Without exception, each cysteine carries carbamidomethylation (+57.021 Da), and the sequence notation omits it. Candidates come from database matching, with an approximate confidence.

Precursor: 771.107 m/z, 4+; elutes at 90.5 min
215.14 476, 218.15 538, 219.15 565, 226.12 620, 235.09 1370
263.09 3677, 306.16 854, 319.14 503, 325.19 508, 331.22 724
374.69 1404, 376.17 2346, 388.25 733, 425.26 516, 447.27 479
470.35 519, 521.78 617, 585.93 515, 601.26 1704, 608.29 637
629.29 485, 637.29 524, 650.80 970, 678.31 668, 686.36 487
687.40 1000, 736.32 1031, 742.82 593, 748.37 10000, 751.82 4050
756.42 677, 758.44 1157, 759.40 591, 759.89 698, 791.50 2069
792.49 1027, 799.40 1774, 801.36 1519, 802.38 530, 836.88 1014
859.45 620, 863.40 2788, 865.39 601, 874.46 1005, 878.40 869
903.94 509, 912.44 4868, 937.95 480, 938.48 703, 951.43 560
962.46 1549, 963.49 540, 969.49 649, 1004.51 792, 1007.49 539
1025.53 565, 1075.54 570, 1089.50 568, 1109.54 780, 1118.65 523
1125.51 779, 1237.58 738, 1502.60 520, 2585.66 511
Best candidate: GHFGEHAFGFNVSDVATAGAFVDPSNQFR [high, 90%]
PTMs: none | Molecular formula: C139H193N39O42 | Calculated monoisotopic mass: 3080.4165 Da | Share of listed intensity explained: 41% | Cleavages seen: 12 of 28 | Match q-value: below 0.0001 | From protein: PorV/PorQ family protein (NITMOv2_2288, A0A0K2GCV8) | Location: 121-149 | Taxon: Nitrospira moscoviensis | Observed mass: 3080.399 Da
Annotated peaks:
215.14 476 (?), 218.15 538 (?), 219.15 565 (?), 226.12 620 (?), 235.09 1370 (?)
263.09 3677 (?), 306.16 854 (?), 319.14 503 (?), 325.19 508 (?), 331.22 724 (?)
374.69 1404 (y6++), 376.17 2346 (?), 388.25 733 (?), 425.26 516 (?), 447.27 479 (?)
470.35 519 (?), 521.78 617 (?), 585.93 515 (?), 601.26 1704 (b11++), 608.29 637 (?)
629.29 485 (?), 637.29 524 (?), 650.80 970 (b12++), 678.31 668 (?), 686.36 487 (?)
687.40 1000 (?), 736.32 1031 (b7+), 742.82 593 (b14-H2O++), 748.37 10000 (y6+), 751.82 4050 (b14++)
756.42 677 (?), 758.44 1157 (?), 759.40 591 (?), 759.89 698 (?), 791.50 2069 (?)
792.49 1027 (?), 799.40 1774 (?), 801.36 1519 (b15++), 802.38 530 (?), 836.88 1014 (b16++)
859.45 620 (?), 863.40 2788 (y7+), 865.39 601 (?), 874.46 1005 (?), 878.40 869 (b17-H2O++)
903.94 509 (?), 912.44 4868 (?), 937.95 480 (?), 938.48 703 (?), 951.43 560 (b19++)
962.46 1549 (y8+), 963.49 540 (?), 969.49 649 (?), 1004.51 792 (?), 1007.49 539 (?)
1025.53 565 (?), 1075.54 570 (?), 1089.50 568 (?), 1109.54 780 (y9+), 1118.65 523 (?)
1125.51 779 (?), 1237.58 738 (y11+), 1502.60 520 (?), 2585.66 511 (?)

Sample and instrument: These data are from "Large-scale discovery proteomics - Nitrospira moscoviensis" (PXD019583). Sample species: Nitrospira moscoviensis. Sample details: run type: fraction series; strain: M-1; genome: NZ_CP011801.1; material: cells; medium: NOB mineral salts medium with nitrite; setting: membrane bioreactor, steady state; extract: soluble protein fraction, high pH reversed-phase fractionated; fraction: high pH fraction 6. Proteins were digested with trypsin. Acquired on Q Exactive.